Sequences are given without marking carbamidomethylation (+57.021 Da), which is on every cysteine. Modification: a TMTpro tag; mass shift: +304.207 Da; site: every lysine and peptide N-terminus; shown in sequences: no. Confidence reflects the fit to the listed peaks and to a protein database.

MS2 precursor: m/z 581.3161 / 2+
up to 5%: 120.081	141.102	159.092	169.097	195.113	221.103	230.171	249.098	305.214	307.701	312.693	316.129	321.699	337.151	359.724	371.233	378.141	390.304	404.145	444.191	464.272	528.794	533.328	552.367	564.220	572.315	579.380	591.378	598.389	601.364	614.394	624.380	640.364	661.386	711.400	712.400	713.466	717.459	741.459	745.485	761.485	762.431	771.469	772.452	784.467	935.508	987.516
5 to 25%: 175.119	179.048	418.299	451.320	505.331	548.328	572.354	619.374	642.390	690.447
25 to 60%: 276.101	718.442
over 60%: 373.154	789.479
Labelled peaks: 141.10 -> int(AP-CO), 169.10 -> int(AP), 179.05 -> y1, 195.11 -> int(PP), 276.10 -> y2, 305.21 -> whole tag, 373.15 -> y3, 390.30 -> a1, 418.30 -> b1, 444.19 -> y4, 505.33 -> b2, 572.32 -> precursor-H2O^2, 591.38 -> a3, 601.36 -> b3-H2O, 619.37 -> b3, 690.45 -> a4, 718.44 -> b4, 761.49 -> a5, 771.47 -> b5-H2O, 772.45 -> b5-NH3, 789.48 -> b5
Hits:
#1 LSNVAPPC (99%)
Modified residues: only the fixed ones | Elemental formula: C44[13C]7H85N11[15N]2O15S | Monoisotopic mass: 1160.6184 Da | Precursor mass error: -0.7 ppm | Matched intensity: 76% | Bonds covered: 7 of 7 | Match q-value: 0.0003 | Species: Mus musculus | Precursor neutral mass: 1160.618 Da | Residues the ladder does not order: none

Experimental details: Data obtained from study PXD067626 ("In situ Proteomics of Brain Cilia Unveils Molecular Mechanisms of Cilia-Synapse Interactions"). Sample from Mus musculus. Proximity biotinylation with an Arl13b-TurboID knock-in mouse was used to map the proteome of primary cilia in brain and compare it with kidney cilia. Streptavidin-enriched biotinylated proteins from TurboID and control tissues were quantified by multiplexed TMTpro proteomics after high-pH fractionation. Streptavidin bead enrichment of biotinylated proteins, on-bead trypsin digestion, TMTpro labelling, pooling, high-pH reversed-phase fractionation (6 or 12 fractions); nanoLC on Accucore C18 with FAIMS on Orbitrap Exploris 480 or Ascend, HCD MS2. Proteins were cut into peptides with trypsin. Ion dissociation was performed by HCD.